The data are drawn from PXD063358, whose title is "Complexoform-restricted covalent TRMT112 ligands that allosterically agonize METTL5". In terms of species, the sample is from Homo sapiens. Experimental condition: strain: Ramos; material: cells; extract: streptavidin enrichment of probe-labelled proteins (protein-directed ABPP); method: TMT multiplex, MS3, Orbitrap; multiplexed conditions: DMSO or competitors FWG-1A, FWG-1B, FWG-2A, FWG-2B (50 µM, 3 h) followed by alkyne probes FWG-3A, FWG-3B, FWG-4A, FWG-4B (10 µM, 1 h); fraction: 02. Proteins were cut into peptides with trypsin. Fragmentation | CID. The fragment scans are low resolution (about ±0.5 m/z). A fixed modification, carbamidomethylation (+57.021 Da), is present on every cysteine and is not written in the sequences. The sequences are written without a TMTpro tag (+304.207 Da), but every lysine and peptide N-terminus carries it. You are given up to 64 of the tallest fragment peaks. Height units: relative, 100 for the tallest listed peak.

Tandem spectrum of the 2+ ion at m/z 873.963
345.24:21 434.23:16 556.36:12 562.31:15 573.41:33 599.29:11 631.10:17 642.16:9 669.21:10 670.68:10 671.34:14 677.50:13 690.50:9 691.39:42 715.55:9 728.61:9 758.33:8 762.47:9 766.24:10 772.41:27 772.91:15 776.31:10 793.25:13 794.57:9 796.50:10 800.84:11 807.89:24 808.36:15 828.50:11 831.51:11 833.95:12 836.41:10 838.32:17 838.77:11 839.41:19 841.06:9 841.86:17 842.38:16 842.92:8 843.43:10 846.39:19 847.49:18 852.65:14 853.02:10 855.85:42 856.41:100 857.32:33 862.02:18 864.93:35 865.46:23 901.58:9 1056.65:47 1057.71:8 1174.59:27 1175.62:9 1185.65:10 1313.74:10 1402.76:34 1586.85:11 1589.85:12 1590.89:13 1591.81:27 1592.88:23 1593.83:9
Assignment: EQEPIGTDLDAVR
Reliability: near certain, 99%
PTMs: only the fixed ones
Chemical formula: C68[13C]7H124N18[15N]2O27
Share of listed intensity explained: 35%
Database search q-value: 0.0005
Source protein: Myb-related protein B (MYBL2, P10244)
Protein positions: 253-265
Protein's organism: Homo sapiens
Neutral mass: 1745.911 Da
Order not shown by the fragments: P4-I5, G6-D8, L9-D10, A11-R13
Annotation:
1056.65,y10
691.39,b3
864.93,precursor-H2O++
1402.76,b10
573.41,y5
1174.59,b8
772.41,y7-NH3
345.24,y3
846.39,y8
434.23,b1
562.31,b2
671.34,y6-NH3
556.36,y5-NH3
1313.74,y12
1185.65,y11
1175.62,b8 iso1
901.58,b5
1057.71,y10 iso1